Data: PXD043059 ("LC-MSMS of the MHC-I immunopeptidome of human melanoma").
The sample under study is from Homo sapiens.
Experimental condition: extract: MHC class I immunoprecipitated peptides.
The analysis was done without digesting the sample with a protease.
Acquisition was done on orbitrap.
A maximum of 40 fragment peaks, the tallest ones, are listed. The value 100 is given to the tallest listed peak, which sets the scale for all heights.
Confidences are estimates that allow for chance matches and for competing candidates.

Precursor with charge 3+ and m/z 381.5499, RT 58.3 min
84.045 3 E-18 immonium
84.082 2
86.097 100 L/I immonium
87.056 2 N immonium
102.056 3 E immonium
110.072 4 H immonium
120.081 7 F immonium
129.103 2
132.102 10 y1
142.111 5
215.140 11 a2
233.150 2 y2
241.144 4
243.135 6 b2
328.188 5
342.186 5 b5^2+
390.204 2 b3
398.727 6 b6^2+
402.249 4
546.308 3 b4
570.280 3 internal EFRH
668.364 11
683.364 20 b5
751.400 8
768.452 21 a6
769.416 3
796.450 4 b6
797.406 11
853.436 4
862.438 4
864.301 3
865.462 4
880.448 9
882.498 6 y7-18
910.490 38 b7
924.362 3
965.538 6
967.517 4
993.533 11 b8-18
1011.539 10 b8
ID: LEFRHLNTI 99%
Modified residues: none; Calculated monoisotopic mass: 1141.6244 Da; Share of listed intensity explained: 75%; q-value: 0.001; Source protein: Serine/threonine-protein kinase TAO1 (TAOK1, Q7L7X3); Location: 662-670; Taxon: Homo sapiens; Neutral mass: 1141.628 Da; Order taken from the database: L1-E2